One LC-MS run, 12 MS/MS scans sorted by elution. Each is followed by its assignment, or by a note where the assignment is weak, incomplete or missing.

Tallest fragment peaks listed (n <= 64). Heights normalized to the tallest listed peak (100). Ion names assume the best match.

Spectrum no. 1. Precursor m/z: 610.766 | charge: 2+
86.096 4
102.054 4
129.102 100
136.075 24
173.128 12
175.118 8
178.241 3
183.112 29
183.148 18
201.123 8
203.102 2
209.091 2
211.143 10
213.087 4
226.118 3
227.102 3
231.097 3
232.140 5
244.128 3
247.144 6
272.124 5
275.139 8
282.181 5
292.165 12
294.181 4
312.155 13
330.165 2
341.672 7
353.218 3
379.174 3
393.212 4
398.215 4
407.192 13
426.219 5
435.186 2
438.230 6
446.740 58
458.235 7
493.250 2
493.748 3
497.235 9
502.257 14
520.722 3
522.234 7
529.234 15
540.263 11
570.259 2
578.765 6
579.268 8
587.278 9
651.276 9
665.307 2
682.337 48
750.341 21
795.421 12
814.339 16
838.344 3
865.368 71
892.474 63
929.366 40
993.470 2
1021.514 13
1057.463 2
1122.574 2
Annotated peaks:
immonium E: 102.054
immonium Y: 136.075
y1: 175.118
b2-NH3: 275.139
b2: 292.165
y3: 379.174
b3: 407.192
y4-CH4SO: 458.235
y8-CH4SO++: 497.235
y8-NH3++: 520.722
y4: 522.234
y8++: 529.234
b4: 570.259
precursor-CH4SO++: 578.765
precursor-CH4SO++ iso1: 579.268
y5-CH4SO: 587.278
y5: 651.276
y6-CH4SO: 750.341
y6: 814.339
y7-CH4SO: 865.368
y7: 929.366
y8: 1057.463
Suggested sequence: YKDYEE(me)GM(ox)R (confidence 0.85)
Modifications: methylation on E6 and oxidation on M8
Explained intensity: 37%
Bond coverage: 7 of 8
Precursor neutral mass: 1219.517 Da

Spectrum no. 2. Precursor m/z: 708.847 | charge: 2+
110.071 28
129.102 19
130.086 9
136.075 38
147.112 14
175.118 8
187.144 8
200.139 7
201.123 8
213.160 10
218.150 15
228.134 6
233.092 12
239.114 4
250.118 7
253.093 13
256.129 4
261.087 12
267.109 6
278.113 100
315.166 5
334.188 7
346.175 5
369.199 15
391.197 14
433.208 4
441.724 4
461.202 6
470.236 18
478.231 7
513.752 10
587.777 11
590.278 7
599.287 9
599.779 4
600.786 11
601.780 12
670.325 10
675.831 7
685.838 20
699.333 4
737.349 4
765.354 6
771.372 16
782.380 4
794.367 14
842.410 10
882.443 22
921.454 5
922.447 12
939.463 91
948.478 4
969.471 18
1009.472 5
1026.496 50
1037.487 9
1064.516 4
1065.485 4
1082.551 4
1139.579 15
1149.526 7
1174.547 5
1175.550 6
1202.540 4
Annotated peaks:
immonium H: 110.071
immonium Y: 136.075
y1: 175.118
int NI-CO: 200.139
int IS: 201.123
int NI: 228.134
a2: 250.118
int SPA: 256.129
b2-NH3: 261.087
b2: 278.113
int NIS: 315.166
y2: 369.199
b3: 391.197
b4-NH3: 461.202
y8++: 470.236
b4: 478.231
y9++: 513.752
y4: 599.287
y5: 670.325
y6: 771.372
y7: 842.410
y8-H2O: 921.454
y8: 939.463
y9-NH3: 1009.472
y9: 1026.496
y10: 1139.579
Suggested sequence: YNISPATATEH(cam)R (confidence 0.75)
Precursor neutral mass: 1415.679 Da

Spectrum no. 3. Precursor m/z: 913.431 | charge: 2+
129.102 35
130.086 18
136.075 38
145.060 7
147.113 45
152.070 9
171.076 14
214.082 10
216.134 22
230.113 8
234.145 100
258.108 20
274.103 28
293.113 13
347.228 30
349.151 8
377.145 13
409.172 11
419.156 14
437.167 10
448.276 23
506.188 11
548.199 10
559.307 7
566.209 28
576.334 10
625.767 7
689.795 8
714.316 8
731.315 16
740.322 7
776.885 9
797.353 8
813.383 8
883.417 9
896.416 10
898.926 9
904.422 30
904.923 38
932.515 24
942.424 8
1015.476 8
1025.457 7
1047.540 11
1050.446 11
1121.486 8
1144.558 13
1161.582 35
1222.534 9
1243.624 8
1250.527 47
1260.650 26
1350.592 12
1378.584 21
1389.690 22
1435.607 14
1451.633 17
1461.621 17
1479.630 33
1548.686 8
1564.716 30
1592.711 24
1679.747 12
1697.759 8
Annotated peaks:
y1-H2O: 129.102
y1-NH3: 130.086
immonium Y: 136.075
int GS: 145.060
y1: 147.113
y2-H2O: 216.134
int QT: 230.113
y2: 234.145
int EQ: 258.108
b3: 274.103
int YE: 293.113
y3: 347.228
a4: 409.172
b4-H2O: 419.156
b4: 437.167
y4: 448.276
b5-H2O: 548.199
y5-NH3: 559.307
b5: 566.209
y5: 576.334
b11++: 625.767
b12++: 689.795
b13-H2O++: 731.315
b13++: 740.322
y13++: 776.885
precursor-H2O++: 904.422
precursor-NH3++: 904.923
y8: 932.515
y9: 1047.540
b9: 1050.446
b10: 1121.486
y10-NH3: 1144.558
y10: 1161.582
a11: 1222.534
y11-NH3: 1243.624
b11: 1250.527
y11: 1260.650
a12: 1350.592
b12: 1378.584
y12: 1389.690
a13: 1451.633
b13-H2O: 1461.621
b13: 1479.630
a14: 1564.716
b14: 1592.711
b15: 1679.747
Suggested sequence: (ac)-SGSYEVNDRAEQTLSK (confidence 0.45)
Precursor neutral mass: 1824.847 Da

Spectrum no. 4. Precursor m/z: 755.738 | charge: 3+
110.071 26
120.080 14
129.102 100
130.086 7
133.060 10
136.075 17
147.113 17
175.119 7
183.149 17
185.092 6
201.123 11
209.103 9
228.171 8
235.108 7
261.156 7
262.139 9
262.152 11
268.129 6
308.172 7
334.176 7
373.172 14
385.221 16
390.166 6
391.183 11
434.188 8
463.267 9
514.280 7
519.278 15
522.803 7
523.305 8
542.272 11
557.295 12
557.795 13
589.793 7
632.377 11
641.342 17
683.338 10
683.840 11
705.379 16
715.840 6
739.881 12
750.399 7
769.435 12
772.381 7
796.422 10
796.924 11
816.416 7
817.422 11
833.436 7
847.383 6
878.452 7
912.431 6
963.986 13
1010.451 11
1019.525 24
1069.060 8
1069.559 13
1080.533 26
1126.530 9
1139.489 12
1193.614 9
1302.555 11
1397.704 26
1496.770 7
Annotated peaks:
immonium H: 110.071
immonium F: 120.080
y1-H2O: 129.102
y1-NH3: 130.086
y1: 147.113
int AH: 209.103
b2: 228.171
int SF: 235.108
y2: 262.139
int VAH: 308.172
int VSF: 334.176
y3-H2O: 373.172
b7++: 385.221
y3: 391.183
b9++: 463.267
y4: 519.278
b6: 632.377
y6: 705.379
y13-H2O++: 739.881
b7: 769.435
y7-NH3: 816.416
y14++: 817.422
y7: 833.436
y18++: 1019.525
y19++: 1069.060
y19++ iso1: 1069.559
y9: 1080.533
y10: 1193.614
y12: 1397.704
y13: 1496.770
Suggested sequence: KVSFVAHVGFLGW(kyn)QSVKEDK (confidence 0.90)
Modifications: oxidation to kynurenine on W13
Explained intensity: 58%
Bond coverage: 14 of 19
Precursor neutral mass: 2264.192 Da

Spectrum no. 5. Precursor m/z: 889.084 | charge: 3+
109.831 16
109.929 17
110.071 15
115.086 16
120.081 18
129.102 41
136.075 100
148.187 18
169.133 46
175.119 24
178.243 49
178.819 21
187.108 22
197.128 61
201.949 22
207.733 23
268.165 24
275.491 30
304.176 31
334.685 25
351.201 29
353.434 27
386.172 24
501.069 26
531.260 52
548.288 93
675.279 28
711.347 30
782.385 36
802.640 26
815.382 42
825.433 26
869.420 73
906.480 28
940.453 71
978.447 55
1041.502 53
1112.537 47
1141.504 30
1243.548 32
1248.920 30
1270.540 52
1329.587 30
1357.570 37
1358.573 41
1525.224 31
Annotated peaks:
immonium F: 120.081
immonium Y: 136.075
int PV-CO: 169.133
y1: 175.119
int PV: 197.128
int PVA: 268.165
b2: 304.176
y4-NH3: 531.260
y4: 548.288
y5: 711.347
y6: 782.385
b7: 815.382
y7: 869.420
y8: 940.453
b8: 978.447
y9: 1041.502
y10: 1112.537
b9: 1141.504
b10: 1270.540
a11: 1329.587
b11: 1357.570
b11 iso1: 1358.573
Suggested sequence: FRPNEGNYYESPVATASAYP(ox)LM(ox)R (confidence 0.75)
Precursor neutral mass: 2664.230 Da

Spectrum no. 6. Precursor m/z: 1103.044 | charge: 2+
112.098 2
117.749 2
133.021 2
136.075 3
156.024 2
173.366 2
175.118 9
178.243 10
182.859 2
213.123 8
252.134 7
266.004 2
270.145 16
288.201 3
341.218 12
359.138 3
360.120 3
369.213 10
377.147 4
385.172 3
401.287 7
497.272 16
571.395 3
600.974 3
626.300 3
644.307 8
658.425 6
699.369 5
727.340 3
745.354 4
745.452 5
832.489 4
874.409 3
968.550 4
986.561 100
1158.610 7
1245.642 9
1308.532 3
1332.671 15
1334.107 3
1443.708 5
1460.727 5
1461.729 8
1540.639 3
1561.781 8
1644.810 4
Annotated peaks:
y1: 175.118
b2: 213.123
b3-H2O: 252.134
b3: 270.145
y2: 288.201
a4: 341.218
int QM(ox)T-H2O: 359.138
b4: 369.213
int QM(ox)T: 377.147
y3: 401.287
b5: 497.272
y5: 571.395
b6-H2O: 626.300
b6: 644.307
y6: 658.425
b7-H2O: 727.340
b7: 745.354
y7: 745.452
y8: 832.489
y10-H2O: 968.550
y10: 986.561
y12: 1158.610
y13: 1245.642
y14: 1332.671
y15-NH3: 1443.708
y15: 1460.727
y15 iso1: 1461.729
y16: 1561.781
y17-CH4SO: 1644.810
Suggested sequence: (+26)-VSGVQM(ox)TQSSGDPGSSSGILIR (confidence 0.85)
Modifications: an acetaldehyde adduct on the N-terminus and oxidation on M6
Explained intensity: 85%
Bond coverage: 17 of 21
Precursor neutral mass: 2204.073 Da

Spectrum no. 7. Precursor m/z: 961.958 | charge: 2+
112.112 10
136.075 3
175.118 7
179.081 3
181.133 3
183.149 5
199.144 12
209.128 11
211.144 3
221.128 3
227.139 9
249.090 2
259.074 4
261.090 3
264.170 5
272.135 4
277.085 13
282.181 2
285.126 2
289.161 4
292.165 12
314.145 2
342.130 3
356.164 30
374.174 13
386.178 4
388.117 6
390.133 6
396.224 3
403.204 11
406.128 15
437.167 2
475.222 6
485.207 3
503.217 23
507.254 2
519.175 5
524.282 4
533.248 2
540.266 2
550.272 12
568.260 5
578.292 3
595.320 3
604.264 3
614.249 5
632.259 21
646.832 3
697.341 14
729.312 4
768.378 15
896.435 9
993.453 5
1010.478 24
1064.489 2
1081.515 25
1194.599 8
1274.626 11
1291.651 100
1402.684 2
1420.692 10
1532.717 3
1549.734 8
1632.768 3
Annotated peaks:
a1: 112.112
y1: 175.118
int PL-CO: 183.149
a2: 199.144
b2-H2O: 209.128
int PL: 211.144
b2: 227.139
int M(ox)E-CO: 249.090
int M(ox)E-H2O: 259.074
y2-NH3: 272.135
int M(ox)E: 277.085
int PLA: 282.181
y2: 289.161
int ANQ: 314.145
b3-H2O: 356.164
b3: 374.174
y3-NH3: 386.178
int M(ox)EE-H2O: 388.117
int PLAN: 396.224
y3: 403.204
int M(ox)EE: 406.128
a4: 475.222
b4-H2O: 485.207
b4: 503.217
int PLANQ: 524.282
y4-NH3: 533.248
y4: 550.272
b5-CH4SO: 568.260
int PLANQA: 595.320
a5: 604.264
b5-H2O: 614.249
b5: 632.259
y5: 697.341
b6: 729.312
y6: 768.378
y7: 896.435
y8-NH3: 993.453
y8: 1010.478
y9-NH3: 1064.489
y9: 1081.515
y10: 1194.599
y11-NH3: 1274.626
y11: 1291.651
y12-H2O: 1402.684
y12: 1420.692
y13-NH3: 1532.717
y13: 1549.734
y14-CH4SO: 1632.768
Suggested sequence: (+26)-ISM(ox)EEPLANQAFFNNR (confidence 0.85)
Modifications: an acetaldehyde adduct on the N-terminus and oxidation on M3
Explained intensity: 89%
Bond coverage: 14 of 15
Precursor neutral mass: 1921.901 Da

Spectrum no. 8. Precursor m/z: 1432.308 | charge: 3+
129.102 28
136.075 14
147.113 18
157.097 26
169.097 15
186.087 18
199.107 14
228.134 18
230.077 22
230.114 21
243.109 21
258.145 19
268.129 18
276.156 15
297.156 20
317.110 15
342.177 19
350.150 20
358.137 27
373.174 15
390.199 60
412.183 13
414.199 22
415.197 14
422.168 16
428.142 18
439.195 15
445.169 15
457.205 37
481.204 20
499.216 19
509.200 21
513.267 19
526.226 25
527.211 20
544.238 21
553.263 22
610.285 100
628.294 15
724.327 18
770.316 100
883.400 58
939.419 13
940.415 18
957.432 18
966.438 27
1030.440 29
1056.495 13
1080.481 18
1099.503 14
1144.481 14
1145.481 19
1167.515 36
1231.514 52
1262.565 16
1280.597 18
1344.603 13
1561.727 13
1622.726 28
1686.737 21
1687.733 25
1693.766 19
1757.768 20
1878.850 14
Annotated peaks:
a2: 129.102
immonium Y: 136.075
y1: 147.113
b2: 157.097
int AN: 186.087
b3: 228.134
int ND: 230.077
int GAN: 243.109
y2-H2O: 258.145
y4-H2O++: 268.129
y2: 276.156
int NDS: 317.110
b4: 342.177
int YW: 350.150
int GAND: 358.137
y3-NH3: 373.174
y3: 390.199
b5-H2O: 439.195
b5: 457.205
b6-H2O: 526.226
b6-NH3: 527.211
b6: 544.238
y4: 553.263
y5: 610.285
y6: 770.316
y7: 883.400
Suggested sequence: VGANDSPNSQVDNDNKYWIAQGQAMFNLSNMLC(cam)GYNEK isolated at M+2 (confidence 0.70) or VGANDSPDSQVDNDNKYWIAQGQAMFNLSNMLC(cam)GYNEK isolated at M+1 (confidence 0.05)
Another sequence also explains some of the peaks.
Precursor neutral mass: 4293.902 Da (M+2 peak)

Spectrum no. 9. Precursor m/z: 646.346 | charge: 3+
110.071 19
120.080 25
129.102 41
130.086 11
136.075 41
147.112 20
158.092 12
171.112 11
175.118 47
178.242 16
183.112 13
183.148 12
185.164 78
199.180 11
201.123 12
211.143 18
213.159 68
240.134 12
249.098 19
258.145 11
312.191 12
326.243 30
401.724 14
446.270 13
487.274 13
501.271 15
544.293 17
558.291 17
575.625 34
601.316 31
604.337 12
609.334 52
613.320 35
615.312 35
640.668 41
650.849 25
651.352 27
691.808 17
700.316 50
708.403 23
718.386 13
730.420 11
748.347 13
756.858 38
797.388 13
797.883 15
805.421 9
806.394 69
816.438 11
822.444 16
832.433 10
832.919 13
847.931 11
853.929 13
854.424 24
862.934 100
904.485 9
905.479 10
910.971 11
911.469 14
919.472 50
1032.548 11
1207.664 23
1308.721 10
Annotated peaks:
immonium Y: 136.075
y1-NH3: 158.092
y1: 175.118
int LS-H2O: 183.112
int LP-CO: 183.148
a2: 185.164
int LS: 201.123
int LP: 211.143
b2: 213.159
b3: 326.243
y4: 446.270
y15+++: 575.625
y5: 609.334
y16+++: 613.320
precursor-NH3+++: 640.668
y12-NH3++: 691.808
y12++: 700.316
y6: 708.403
y13-NH3++: 748.347
y13++: 756.858
y14-H2O++: 797.388
y14-NH3++: 797.883
y7-NH3: 805.421
y14++: 806.394
y7: 822.444
y15-H2O++: 853.929
y15-NH3++: 854.424
y15++: 862.934
y16-NH3++: 910.971
y16-NH3++ iso1: 911.469
y16++: 919.472
Suggested sequence: VLLVLPEAQNNVYLSAR with a potassium ion in place of a proton (+37.956 Da) (unlocalised) (confidence 0.90)
Taxon: Prevotella intermedia
Precursor neutral mass: 1936.016 Da

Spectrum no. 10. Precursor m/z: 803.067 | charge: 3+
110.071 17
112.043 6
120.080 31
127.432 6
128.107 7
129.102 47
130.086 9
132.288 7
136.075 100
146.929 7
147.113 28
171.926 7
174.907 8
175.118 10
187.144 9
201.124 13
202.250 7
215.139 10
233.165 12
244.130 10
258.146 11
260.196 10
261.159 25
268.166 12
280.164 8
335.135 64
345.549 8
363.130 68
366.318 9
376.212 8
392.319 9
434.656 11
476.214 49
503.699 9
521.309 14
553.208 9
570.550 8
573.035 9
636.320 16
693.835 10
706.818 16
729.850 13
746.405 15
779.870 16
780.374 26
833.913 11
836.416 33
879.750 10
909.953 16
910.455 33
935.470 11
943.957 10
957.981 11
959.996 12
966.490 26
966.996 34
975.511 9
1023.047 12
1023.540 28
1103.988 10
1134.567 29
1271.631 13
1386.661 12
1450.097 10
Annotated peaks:
immonium H: 110.071
immonium F: 120.080
y1-H2O: 129.102
y1-NH3: 130.086
immonium Y: 136.075
y1: 147.113
int LT-CO: 187.144
int LT: 215.139
y2: 260.196
y4++: 261.159
a3: 335.135
b3: 363.130
b4: 476.214
y4: 521.309
y11++: 636.320
y12++: 693.835
y14++: 779.870
y14++ iso1: 780.374
y15++: 836.416
y16++: 909.953
y16++ iso1: 910.455
y7: 935.470
b17++: 943.957
y17-NH3++: 957.981
y17++: 966.490
y17++ iso1: 966.996
y18++: 1023.047
y18++ iso1: 1023.540
y10: 1134.567
y11: 1271.631
y12: 1386.661
Suggested sequence: (fo)-GNYLLFLTADHGAAHNYNFLK (confidence 0.85)
Modifications: formylation on the N-terminus
Explained intensity: 72%
Bond coverage: 12 of 20
Precursor neutral mass: 2406.179 Da

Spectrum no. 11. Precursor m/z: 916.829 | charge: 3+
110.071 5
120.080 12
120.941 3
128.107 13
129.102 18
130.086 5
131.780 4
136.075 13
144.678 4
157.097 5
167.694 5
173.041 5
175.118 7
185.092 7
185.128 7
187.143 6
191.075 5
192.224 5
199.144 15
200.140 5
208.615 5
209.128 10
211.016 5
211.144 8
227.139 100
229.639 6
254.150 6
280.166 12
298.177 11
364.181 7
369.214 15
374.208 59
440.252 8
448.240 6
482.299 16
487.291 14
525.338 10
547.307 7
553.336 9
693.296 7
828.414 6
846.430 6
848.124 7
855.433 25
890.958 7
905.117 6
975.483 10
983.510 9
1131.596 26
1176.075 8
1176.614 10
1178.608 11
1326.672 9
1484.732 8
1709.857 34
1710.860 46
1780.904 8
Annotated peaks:
immonium H: 110.071
immonium F: 120.080
a1: 128.107
y1-H2O: 129.102
y1-NH3: 130.086
int PS-CO: 157.097
int PS: 185.092
int LA: 185.128
a2: 199.144
b2-H2O: 209.128
int LP: 211.144
b2: 227.139
int LPS-H2O: 280.166
int LPS: 298.177
int PSLA: 369.214
b3: 374.208
y4: 448.240
int PSLAL: 482.299
b4: 487.291
y5: 547.307
int PSLALA: 553.336
y8: 828.414
y16-H2O++: 846.430
y16++: 855.433
y17++: 890.958
y9: 975.483
y22++: 1131.596
y12: 1326.672
y14: 1484.732
y16: 1709.857
y16 iso1: 1710.860
y17: 1780.904
Suggested sequence: (ac)-LAFLPSLALAPQGTITHFGSHVEATK (confidence 0.40)
Precursor neutral mass: 2747.465 Da

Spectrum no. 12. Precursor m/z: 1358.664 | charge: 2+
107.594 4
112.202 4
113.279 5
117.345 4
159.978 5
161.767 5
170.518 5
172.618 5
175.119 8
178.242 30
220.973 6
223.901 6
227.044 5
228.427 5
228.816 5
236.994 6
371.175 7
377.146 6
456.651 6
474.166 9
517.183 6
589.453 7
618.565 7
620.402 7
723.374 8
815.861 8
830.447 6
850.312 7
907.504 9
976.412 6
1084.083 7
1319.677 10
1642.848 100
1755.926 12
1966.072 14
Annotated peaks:
y1: 175.119
int C(cam)PL: 371.175
b4: 377.146
b5-H2O: 474.166
y15: 1642.848
y16: 1755.926
y18: 1966.072
Suggested sequence: M(ox)GATDVC(cam)PLIPVAGITLE(me)EC(cam)AELAR (confidence 0.10) or M(ox)GATDVC(cam)PLIPVAGITLEEC(cam)AE(me)LAR (confidence 0.10) or M(ox)GATDVC(cam)PLIPVAGITLEE(me)C(cam)AELAR (confidence 0.10)
Positional isomers that this scan does not fully resolve.
Precursor neutral mass: 2715.313 Da

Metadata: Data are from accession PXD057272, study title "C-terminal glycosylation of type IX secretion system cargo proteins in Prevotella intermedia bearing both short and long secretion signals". This sample is of Prevotella intermedia ATCC 25611 = DSM 20706 origin. The peptides come from proteins digested with trypsin. Instrument used: Orbitrap Fusion Lumos.